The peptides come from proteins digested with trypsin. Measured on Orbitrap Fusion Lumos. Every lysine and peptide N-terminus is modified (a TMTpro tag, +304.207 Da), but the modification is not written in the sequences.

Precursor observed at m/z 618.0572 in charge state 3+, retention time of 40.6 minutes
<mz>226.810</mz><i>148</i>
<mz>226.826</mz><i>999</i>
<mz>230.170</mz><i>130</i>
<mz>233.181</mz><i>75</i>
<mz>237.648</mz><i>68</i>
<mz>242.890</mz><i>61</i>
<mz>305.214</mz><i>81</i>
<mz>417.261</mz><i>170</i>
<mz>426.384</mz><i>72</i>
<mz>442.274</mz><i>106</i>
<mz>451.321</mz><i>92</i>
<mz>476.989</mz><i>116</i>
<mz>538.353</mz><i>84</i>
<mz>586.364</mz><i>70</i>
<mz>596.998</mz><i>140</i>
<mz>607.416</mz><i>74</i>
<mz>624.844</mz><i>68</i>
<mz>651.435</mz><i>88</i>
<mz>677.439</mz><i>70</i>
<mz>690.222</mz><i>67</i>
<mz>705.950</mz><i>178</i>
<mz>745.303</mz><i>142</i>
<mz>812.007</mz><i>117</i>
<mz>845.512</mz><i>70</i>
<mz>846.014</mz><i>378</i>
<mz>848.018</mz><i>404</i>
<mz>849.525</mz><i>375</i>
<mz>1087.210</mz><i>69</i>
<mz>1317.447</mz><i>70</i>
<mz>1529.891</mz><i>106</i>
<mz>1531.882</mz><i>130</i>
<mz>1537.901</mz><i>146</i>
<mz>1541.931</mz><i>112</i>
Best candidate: HGNKGVISK - high, 90%
Chemical formula: C64[13C]21H145N17[15N]6O21
Calculated mass: 1851.1512 Da
Mass error: -0.8 ppm
Bond coverage: 5 of 8
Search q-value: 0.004
Measured neutral mass: 1851.150 Da
Order not shown by the fragments: N3-V6
Peak assignments:
<mz>226.810</mz><i>148</i> ?
<mz>226.826</mz><i>999</i> ?
<mz>230.170</mz><i>130</i> ?
<mz>233.181</mz><i>75</i> ?
<mz>237.648</mz><i>68</i> ?
<mz>242.890</mz><i>61</i> ?
<mz>305.214</mz><i>81</i> whole tag
<mz>417.261</mz><i>170</i> ?
<mz>426.384</mz><i>72</i> ?
<mz>442.274</mz><i>106</i> b1
<mz>451.321</mz><i>92</i> y1
<mz>476.989</mz><i>116</i> ?
<mz>538.353</mz><i>84</i> y2
<mz>586.364</mz><i>70</i> ?
<mz>596.998</mz><i>140</i> ?
<mz>607.416</mz><i>74</i> ?
<mz>624.844</mz><i>68</i> ?
<mz>651.435</mz><i>88</i> y3
<mz>677.439</mz><i>70</i> y7++
<mz>690.222</mz><i>67</i> ?
<mz>705.950</mz><i>178</i> y8++
<mz>745.303</mz><i>142</i> ?
<mz>812.007</mz><i>117</i> ?
<mz>845.512</mz><i>70</i> ?
<mz>846.014</mz><i>378</i> ?
<mz>848.018</mz><i>404</i> ?
<mz>849.525</mz><i>375</i> ?
<mz>1087.210</mz><i>69</i> ?
<mz>1317.447</mz><i>70</i> ?
<mz>1529.891</mz><i>106</i> ?
<mz>1531.882</mz><i>130</i> ?
<mz>1537.901</mz><i>146</i> ?
<mz>1541.931</mz><i>112</i> ?